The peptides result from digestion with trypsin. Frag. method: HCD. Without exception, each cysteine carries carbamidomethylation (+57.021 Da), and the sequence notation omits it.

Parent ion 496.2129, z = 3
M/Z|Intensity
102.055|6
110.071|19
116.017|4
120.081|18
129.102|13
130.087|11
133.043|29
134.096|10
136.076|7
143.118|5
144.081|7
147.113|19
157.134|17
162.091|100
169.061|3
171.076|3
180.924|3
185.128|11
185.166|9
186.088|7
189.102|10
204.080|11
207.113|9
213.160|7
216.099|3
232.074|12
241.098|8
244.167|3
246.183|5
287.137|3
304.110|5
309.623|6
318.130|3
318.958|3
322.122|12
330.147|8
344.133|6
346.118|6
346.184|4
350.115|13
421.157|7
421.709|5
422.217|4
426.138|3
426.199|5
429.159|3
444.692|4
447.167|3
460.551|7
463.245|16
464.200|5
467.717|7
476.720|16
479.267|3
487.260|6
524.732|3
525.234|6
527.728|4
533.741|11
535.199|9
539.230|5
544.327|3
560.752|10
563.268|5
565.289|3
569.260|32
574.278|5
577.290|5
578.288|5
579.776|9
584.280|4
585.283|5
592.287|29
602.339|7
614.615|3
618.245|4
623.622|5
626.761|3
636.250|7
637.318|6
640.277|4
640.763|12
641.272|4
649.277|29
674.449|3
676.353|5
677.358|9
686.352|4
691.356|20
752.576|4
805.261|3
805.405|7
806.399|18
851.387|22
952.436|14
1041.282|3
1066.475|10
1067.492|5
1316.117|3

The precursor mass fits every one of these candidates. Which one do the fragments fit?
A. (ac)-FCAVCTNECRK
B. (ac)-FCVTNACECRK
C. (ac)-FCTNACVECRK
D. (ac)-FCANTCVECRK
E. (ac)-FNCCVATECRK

Option D. The b and y ions that match come to 9 for A, 6 for B, 11 for C, 17 for D and 4 for E.

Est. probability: 0.99
Annotated peaks:
147.113 y1
463.245 y3
592.287 y4
691.356 y5
346.184 y5^2
851.387 y6
426.199 y6^2
952.436 y7
476.720 y7^2
1066.475 y8
533.741 y8^2
569.260 y9^2
649.277 y10^2
350.115 b2
421.157 b3
535.199 b4
636.250 b5
129.102 y1-18
130.087 y1-17
574.278 y4-18
467.717 y7-18^2
524.732 y8-18^2
525.234 y8-17^2
560.752 y9-17^2
640.277 y10-18^2
640.763 y10-17^2
162.091 a1
322.122 a2
186.088 int(AN)
204.080 int(CA-28)
216.099 int(NT)
232.074 int(CA)
287.137 int(ANT)
346.118 int(CAN)
447.167 int(CANT)
102.055 immonium E
120.081 immonium F
133.043 immonium C(cam)